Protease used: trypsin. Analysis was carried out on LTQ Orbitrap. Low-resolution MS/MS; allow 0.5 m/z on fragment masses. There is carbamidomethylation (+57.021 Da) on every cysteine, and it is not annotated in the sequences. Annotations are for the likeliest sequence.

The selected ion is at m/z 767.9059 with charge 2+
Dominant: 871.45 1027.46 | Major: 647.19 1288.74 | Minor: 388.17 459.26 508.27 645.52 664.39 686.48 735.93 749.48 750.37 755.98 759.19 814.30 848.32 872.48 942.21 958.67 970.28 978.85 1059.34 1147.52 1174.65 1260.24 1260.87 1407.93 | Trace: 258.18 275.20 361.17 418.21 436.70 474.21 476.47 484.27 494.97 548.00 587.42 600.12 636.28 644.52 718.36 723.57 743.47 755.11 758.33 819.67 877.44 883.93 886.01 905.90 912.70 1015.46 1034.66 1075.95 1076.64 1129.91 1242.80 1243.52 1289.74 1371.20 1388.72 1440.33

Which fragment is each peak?
y2 +QK (275.20); y3 +I (388.17); y4 +A (459.26); y6 +NI (686.48); y7 +Q (814.30); y8 +G (871.45); y8 2+ (436.70); y10 +GV (1027.46); y11 +F (1174.65); y12 +N (1288.74); y13 2+ +M[+15.9949] (718.36); b3 +VM[+15.9949]N (361.17); b4 +F (508.27); b6 +GV (664.39); b10 (1076.64); b11 +A (1147.52); b13 +IQ (1388.72); y2-NH3 (258.18); b5-NH3 (548.00); b6-NH3 (647.19); b10-NH3 (1059.34); b12-H2O (1242.80); b12-NH3 (1243.52); a6 (636.28); parent-H2O 2+ (759.19); y8 iso1 (872.48); y12 iso1 (1289.74)

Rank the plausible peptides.
1. VM[+15.9949]NFGVGQNIAIQK: 99%

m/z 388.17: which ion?
The m/z 388.17 peak is y3, meaning the last 3 residues (IQK), charge 1+.